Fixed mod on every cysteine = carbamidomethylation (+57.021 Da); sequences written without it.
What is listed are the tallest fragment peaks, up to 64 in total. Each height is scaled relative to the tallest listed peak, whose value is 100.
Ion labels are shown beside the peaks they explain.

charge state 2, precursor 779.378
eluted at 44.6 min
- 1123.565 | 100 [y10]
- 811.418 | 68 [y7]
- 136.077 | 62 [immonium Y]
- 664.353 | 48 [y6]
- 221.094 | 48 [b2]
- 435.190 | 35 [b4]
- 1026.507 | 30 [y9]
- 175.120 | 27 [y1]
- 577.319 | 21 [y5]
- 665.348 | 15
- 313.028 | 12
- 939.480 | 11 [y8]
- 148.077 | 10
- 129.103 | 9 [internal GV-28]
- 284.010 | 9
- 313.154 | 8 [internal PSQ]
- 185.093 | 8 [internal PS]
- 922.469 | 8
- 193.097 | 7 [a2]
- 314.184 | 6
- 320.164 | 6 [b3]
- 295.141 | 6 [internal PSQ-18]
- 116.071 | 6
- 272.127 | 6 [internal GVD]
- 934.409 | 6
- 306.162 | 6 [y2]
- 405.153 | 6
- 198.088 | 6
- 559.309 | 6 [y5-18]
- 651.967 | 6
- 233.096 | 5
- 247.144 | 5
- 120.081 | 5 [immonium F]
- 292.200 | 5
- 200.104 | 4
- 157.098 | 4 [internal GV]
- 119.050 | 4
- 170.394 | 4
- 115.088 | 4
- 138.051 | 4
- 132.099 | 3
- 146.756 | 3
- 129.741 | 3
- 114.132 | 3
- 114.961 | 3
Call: YGVDPSQFSGTLMR
Confidence: near certain
Calculated monoisotopic mass: 1556.7293 Da
Bonds covered: 10 of 13
Protein's organism: Homo sapiens
Order taken from the database: Y1-G2, G10-L12

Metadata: The sample analysed here came from Homo sapiens. Fragmented using HCD.